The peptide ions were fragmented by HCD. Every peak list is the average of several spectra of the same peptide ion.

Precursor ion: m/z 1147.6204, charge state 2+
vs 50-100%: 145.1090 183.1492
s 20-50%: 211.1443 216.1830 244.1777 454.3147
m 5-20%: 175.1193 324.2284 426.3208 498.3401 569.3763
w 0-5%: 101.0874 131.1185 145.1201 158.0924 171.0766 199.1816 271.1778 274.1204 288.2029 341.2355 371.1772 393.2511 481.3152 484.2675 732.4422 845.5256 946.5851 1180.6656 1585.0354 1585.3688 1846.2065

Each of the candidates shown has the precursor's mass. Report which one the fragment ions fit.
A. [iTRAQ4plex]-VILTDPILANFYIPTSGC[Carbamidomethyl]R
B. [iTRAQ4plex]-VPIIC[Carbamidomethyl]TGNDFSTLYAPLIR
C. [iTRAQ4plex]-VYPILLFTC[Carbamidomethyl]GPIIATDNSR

B, which is [iTRAQ4plex]-VPIIC[Carbamidomethyl]TGNDFSTLYAPLIR.

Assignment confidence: firm
What each peak is: tag ion 145.1090 | b1 244.1777 | a1 216.1830 | b3 454.3147 | y4 498.3401 | y1 175.1193 | a3 426.3208 | y5 569.3763 | int. PII 324.2284 | y4-NH3 481.3152 | y6 732.4422 | y10 1180.6656 | y2-NH3 271.1778 | y7 845.5256 | y1-NH3 158.0924 | y2 288.2029